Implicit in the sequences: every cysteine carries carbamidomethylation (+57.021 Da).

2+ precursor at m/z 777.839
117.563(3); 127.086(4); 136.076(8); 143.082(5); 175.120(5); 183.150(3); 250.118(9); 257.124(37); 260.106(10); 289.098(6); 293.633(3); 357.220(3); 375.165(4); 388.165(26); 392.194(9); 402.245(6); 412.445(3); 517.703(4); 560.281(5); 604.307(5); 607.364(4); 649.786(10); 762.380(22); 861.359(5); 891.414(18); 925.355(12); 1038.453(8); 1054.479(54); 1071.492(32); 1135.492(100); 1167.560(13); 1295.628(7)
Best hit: AANYPLTEEDM[Oxidation]ER, firm, 99%
Modified residues: oxidation on M11
Calculated mass: 1553.6668 Da
Backbone bonds with an ion: 6 of 12
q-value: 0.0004
Source protein: Putative phosphoenolpyruvate synthase regulatory protein (PA1769, Q9I2X0)
Protein positions: 175-187
Peak labels: 175.12 [y1], 925.36 [y7], 1038.45 [y8], 1135.49 [y9], 649.79 [y10++], 143.08 [b2], 257.12 [b3], 861.36 [y7-CH4SO], 1071.49 [y9-CH4SO], 375.17 [NYP internal], 136.08 [imm. Y]

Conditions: The sample analysed here came from Pseudomonas aeruginosa BWHPSA046. Experimental condition: strain: PAO1; material: total cell lysate; extract: streptavidin enrichment of desthiobiotin-clicked proteins. The proteins underwent trypsin digestion. Instrument used: Q Exactive Plus. Charge deconvolution was applied to those fragments whose charge was readable.